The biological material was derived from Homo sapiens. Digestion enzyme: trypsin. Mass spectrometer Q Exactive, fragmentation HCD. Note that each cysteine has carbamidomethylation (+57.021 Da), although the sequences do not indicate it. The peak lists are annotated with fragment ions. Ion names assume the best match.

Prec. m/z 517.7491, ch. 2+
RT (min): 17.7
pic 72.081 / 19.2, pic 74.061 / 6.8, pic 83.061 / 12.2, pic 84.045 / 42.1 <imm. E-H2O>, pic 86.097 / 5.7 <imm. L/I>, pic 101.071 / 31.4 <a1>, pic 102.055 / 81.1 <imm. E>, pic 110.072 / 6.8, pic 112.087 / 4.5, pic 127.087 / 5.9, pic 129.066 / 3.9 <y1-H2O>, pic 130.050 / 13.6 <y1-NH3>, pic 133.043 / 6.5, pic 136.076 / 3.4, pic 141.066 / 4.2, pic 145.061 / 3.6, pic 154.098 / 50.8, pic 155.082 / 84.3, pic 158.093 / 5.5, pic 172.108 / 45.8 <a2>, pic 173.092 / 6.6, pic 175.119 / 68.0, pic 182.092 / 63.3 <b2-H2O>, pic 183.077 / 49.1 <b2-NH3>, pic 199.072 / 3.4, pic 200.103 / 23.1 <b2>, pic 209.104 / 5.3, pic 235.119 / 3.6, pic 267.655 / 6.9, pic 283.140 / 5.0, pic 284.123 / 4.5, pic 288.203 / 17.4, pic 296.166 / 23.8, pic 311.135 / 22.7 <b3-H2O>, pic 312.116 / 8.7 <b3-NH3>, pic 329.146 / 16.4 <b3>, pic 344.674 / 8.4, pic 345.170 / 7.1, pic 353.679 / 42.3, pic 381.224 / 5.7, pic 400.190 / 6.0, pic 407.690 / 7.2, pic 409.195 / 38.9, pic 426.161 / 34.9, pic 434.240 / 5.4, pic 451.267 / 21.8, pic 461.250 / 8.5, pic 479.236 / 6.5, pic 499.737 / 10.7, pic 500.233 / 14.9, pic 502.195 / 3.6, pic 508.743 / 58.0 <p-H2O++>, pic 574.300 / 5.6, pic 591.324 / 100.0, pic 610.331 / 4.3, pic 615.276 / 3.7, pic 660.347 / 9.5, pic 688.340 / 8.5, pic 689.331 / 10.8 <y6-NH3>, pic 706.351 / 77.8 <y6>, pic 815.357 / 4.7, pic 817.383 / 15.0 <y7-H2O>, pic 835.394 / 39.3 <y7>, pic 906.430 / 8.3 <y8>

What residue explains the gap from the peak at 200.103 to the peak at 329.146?
The gap comes to 129.043. The residue that fits is glutamate (E), residue mass 129.043.

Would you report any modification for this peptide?
None.

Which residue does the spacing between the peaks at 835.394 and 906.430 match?
Here the gap is 71.036, a match for alanine (A) with its residue mass of 71.037.

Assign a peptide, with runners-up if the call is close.
QAEAFLNNQ (prob. 95%)

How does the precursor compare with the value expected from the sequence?
The computed m/z is 517.7487; the error is therefore +0.7 ppm.

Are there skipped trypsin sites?
No.

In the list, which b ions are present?
b2 and b3.